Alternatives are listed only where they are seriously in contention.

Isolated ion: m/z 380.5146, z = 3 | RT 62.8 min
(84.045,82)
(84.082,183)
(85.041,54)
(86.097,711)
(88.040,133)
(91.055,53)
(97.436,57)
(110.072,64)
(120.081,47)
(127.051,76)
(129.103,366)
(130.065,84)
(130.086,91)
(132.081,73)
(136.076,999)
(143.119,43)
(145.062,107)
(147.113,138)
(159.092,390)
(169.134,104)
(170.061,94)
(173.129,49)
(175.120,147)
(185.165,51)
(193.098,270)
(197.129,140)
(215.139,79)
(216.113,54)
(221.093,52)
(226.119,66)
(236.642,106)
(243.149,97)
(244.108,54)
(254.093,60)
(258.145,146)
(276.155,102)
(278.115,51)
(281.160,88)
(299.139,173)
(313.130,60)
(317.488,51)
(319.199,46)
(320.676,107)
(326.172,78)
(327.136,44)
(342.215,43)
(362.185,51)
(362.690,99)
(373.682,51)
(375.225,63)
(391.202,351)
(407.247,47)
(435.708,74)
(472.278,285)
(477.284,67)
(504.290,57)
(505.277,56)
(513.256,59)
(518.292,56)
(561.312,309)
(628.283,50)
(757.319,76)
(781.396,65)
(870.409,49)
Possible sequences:
1) DGWGYGSNKR, probability 0.99
Formula: C49H70N16O16 | Monoisotopic mass: 1138.5156 Da | Cleavages seen: 5 of 9 | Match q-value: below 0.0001 | Source protein: Scaffold attachment factor B1 (Safb, D3YXK2) | Species: Mus musculus | Residues whose order the peaks leave open: D1-W3, S7-K9
Identified fragments: imm(Y) at 136.076 | imm(W) at 159.092 | y7^2 at 391.202 | y5 at 561.312 | imm(K-17) at 84.082 | y1 at 175.120 | a1 at 88.040 | a2 at 145.062 | y6^2 at 362.690 | y5^2 at 281.160 | y7 at 781.396 | y4 at 504.290 | GYG internal at 278.115

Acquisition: The origin of the sample is Mus musculus. Enzyme: trypsin. For these measurements the instrument was Q Exactive Plus and fragmentation was done by HCD.